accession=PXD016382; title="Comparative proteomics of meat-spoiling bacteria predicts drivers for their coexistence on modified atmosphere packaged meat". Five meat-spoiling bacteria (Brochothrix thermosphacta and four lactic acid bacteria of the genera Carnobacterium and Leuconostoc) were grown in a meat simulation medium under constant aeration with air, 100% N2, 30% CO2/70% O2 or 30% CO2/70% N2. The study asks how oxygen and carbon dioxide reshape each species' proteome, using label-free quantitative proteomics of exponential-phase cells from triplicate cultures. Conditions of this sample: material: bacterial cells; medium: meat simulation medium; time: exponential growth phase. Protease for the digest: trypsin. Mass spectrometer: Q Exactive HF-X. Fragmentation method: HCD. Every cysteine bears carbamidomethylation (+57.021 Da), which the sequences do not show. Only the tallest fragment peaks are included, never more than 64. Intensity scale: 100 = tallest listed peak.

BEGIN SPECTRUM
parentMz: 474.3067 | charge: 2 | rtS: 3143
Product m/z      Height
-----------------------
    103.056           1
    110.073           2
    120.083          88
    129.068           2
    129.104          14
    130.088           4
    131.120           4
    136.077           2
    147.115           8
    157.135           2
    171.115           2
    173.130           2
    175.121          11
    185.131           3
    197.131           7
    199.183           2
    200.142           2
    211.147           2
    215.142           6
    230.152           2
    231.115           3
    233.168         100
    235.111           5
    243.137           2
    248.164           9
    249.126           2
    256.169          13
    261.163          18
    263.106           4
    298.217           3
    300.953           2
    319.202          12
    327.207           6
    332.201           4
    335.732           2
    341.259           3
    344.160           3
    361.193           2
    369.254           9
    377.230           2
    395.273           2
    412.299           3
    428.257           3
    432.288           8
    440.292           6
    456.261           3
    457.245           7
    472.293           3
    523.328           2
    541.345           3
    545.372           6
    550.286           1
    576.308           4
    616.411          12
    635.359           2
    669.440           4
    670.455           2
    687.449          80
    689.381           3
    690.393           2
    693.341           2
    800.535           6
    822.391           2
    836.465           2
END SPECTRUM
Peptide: FIAALLATK
Posterior probability: 99%
Chemical formula: C46H78N10O11
Calculated monoisotopic mass: 946.5852 Da
Share of listed intensity explained: 75%
Protein's organism: Carnobacterium maltaromaticum
Neutral mass: 946.599 Da
Residues whose order the peaks leave open: none
Peak assignments: 147.115 = y1, 248.164 = y2, 319.202 = y3, 432.288 = y4, 545.372 = y5, 616.411 = y6, 687.449 = y7, 800.535 = y8, 261.163 = b2, 332.201 = b3, 129.104 = y1-H2O, 130.088 = y1-NH3, 230.152 = y2-H2O, 669.440 = y7-H2O, 233.168 = a2, 157.135 = int(IA-CO), 185.131 = int(IA), 256.169 = int(IAA), 298.217 = int(ALL), 369.254 = int(IAAL), 120.083 = immonium F